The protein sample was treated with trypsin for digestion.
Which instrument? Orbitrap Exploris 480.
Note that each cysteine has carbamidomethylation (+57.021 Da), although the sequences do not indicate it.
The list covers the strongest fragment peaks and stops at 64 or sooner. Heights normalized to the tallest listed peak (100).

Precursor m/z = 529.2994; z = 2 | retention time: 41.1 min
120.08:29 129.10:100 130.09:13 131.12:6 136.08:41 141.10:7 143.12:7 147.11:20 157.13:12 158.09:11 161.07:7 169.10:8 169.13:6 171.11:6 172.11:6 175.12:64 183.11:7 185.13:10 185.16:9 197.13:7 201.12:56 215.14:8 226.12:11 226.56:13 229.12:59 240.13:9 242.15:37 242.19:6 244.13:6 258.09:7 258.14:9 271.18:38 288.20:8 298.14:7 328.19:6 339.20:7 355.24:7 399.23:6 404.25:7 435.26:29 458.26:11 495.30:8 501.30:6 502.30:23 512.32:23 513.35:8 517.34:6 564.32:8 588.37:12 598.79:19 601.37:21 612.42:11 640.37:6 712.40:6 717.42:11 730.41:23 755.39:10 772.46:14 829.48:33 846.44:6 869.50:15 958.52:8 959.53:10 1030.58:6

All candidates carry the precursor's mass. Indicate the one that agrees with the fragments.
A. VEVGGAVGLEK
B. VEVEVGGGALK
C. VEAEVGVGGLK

B = VEVEVGGGALK.

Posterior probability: 99%
Peak identities:
y1-18 129.10
b2 229.12
a2 201.12
int(GAL) 242.15
y9 829.48
y6 502.30
y8 730.41
y7 601.37
y1 147.11
y1-17 130.09
y10 958.52
b3 328.19
y8-18 712.40
y2-18 242.19